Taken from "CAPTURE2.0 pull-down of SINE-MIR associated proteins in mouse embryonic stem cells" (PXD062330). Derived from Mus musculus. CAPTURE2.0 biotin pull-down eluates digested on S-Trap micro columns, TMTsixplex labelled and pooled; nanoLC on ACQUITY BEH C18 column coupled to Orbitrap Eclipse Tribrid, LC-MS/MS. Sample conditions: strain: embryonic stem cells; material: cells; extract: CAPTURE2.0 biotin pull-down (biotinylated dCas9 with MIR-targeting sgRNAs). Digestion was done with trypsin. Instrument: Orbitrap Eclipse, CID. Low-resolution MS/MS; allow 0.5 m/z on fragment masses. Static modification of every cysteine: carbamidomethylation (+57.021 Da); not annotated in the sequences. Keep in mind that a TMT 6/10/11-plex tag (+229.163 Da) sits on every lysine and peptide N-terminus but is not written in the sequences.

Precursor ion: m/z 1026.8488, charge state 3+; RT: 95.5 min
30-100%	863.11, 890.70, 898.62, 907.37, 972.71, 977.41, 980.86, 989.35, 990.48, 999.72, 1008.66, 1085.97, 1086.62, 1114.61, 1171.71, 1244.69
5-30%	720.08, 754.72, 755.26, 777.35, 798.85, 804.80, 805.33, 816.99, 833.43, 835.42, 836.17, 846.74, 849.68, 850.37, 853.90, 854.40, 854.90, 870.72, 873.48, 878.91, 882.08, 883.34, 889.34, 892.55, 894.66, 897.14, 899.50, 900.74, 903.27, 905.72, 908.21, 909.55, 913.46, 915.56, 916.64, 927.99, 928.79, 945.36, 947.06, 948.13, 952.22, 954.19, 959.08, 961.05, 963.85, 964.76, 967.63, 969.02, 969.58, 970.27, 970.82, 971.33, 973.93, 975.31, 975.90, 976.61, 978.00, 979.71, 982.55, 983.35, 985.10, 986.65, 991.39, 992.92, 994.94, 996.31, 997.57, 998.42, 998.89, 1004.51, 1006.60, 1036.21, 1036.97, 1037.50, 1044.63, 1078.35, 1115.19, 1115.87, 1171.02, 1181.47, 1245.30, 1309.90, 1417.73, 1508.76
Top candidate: FQSSAVM[+15.9949]ALQEASEAYLVGLFEDTNL
Certainty: 60%
Neutral mass: 3077.525 Da
Assigned peaks:
1508.76 b12
863.11 b14²⁺
898.62 b15²⁺
1085.97 b18²⁺
1114.61 b19²⁺
1244.69 b21²⁺